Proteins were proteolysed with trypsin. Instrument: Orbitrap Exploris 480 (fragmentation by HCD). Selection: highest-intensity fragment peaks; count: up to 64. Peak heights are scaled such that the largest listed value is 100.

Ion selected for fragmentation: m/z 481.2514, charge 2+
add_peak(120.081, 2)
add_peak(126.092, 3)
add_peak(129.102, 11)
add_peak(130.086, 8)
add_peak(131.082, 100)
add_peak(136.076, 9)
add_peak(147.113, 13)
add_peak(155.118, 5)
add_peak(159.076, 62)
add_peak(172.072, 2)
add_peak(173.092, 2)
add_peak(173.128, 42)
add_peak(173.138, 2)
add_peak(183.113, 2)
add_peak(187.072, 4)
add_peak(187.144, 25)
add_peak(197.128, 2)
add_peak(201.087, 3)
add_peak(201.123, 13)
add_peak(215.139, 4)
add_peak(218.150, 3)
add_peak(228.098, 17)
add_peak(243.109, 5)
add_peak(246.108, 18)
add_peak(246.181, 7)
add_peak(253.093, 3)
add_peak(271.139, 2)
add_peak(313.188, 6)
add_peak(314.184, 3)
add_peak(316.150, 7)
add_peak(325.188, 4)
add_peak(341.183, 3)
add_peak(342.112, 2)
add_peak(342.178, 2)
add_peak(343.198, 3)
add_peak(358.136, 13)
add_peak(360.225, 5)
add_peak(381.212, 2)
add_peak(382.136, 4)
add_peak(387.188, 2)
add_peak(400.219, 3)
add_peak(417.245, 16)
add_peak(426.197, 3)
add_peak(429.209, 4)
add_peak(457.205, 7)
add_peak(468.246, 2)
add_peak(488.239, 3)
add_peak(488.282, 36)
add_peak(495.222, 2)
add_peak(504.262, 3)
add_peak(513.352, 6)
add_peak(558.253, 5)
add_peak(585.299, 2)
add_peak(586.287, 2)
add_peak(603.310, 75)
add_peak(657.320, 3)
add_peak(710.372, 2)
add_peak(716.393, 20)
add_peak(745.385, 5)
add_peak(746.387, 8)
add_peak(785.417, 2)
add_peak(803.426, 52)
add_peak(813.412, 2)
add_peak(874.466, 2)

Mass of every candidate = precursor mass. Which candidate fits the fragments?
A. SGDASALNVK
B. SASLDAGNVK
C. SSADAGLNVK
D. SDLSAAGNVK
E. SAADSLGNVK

The answer is B, SASLDAGNVK.

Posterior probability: 99%
Assignments: 147.113 y1, 246.181 y2, 360.225 y3, 417.245 y4, 488.282 y5, 603.310 y6, 716.393 y7, 803.426 y8, 874.466 y9, 159.076 b2, 246.108 b3, 129.102 y1-H2O, 130.086 y1-NH3, 343.198 y3-NH3, 400.219 y4-NH3, 585.299 y6-H2O, 586.287 y6-NH3, 785.417 y8-H2O, 228.098 b3-H2O, 341.183 b4-H2O, 131.082 a2, 172.072 int. GN, 173.128 int. SL-CO, 183.113 int. SL-H2O, 187.072 int. DA, 201.123 int. SL, 243.109 int. AGN, 271.139 int. GNV, 316.150 int. SLD, 342.178 int. AGNV, 358.136 int. DAGN, 387.188 int. ASLD